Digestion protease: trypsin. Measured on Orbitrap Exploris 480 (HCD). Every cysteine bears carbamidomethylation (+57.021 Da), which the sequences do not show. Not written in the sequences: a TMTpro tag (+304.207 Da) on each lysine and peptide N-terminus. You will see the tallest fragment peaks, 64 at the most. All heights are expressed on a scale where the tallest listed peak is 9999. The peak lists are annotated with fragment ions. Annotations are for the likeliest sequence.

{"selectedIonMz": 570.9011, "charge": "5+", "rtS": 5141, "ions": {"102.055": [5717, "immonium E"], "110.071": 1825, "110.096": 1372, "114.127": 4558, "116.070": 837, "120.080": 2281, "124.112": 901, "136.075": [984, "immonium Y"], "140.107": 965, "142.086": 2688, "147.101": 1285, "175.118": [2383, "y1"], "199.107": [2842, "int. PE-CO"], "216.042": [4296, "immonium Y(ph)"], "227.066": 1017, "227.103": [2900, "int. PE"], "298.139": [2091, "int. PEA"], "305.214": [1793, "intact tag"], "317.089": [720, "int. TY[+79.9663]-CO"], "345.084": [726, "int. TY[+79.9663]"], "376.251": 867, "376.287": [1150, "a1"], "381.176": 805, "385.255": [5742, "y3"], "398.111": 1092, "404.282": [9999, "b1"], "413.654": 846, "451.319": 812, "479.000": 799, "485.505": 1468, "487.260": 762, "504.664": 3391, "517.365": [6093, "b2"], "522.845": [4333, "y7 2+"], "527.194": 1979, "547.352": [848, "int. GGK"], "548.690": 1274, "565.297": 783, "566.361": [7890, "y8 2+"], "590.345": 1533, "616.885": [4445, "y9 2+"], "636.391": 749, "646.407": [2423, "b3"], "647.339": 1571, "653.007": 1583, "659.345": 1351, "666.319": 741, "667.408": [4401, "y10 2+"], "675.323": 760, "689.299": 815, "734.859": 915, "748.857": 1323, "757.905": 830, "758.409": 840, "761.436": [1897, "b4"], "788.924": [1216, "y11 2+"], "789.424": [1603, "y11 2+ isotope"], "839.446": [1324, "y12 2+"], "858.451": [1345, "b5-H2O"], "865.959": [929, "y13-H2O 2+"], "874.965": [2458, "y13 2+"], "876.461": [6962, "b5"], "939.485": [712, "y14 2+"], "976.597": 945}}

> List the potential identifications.
VLEDDPEATY[+79.9663]TTSGGKIPIR, confident

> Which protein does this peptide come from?
Ephrin type-A receptor 2 (EPHA2, P29317), residues 763 to 782.